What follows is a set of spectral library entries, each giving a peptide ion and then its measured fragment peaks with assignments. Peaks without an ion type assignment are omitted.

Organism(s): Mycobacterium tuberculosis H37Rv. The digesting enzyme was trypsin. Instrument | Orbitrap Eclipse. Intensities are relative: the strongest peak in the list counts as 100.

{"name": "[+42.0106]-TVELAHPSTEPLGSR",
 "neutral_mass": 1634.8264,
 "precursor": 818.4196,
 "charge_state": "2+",
 "peaks": {"110.071": [8, "Imm-H"], "175.119": [12, "y1"], "225.124": [12, "b2-H2O"], "372.178": [26, "b3"], "485.263": [28, "b4"], "529.312": [13, "y5"], "531.776": [8, "y10-H2O^2"], "540.776": [12, "y10^2"], "556.299": [14, "b5"], "693.362": [15, "b6"], "809.413": [19, "prec-H2O^2"], "846.446": [8, "y8"], "943.489": [100, "y9"], "1080.544": [22, "y10"], "1151.572": [13, "y11"], "1374.700": [12, "b13"]}}
Chance of being right: 99%

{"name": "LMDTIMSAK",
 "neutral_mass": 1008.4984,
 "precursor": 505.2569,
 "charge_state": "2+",
 "peaks": {"129.102": [13, "y1-H2O"], "147.113": [15, "y1"], "217.137": [67, "a2"], "245.132": [9, "b2"], "305.183": [30, "y3"], "312.157": [16, "internal-DTI-H2O"], "330.167": [10, "internal-DTI"], "436.224": [29, "y4"], "549.310": [12, "y5"], "650.359": [17, "y6"], "747.378": [9, "y7-H2O"], "765.386": [100, "y7"], "896.427": [41, "y8"]}}
Chance of being right: 99%